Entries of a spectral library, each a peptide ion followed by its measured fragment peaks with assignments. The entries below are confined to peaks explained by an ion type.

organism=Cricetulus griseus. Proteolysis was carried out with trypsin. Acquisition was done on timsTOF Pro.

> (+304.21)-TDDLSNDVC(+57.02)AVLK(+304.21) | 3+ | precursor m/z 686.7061
317.1100 (6) int SND
331.1410 (5) int VC(+57.02)A
406.2640 (8) b1
451.3200 (37) y1
521.2920 (16) b2
564.4010 (66) y2
636.3150 (100) b3
663.4650 (20) y3
734.5070 (12) y4
749.4000 (71) b4
818.4320 (17) b5-H2O
836.4320 (48) b5
894.5420 (19) y5
932.4600 (8) b6-H2O
950.4850 (11) b6
1065.5070 (47) b7
Assignment confidence: 99%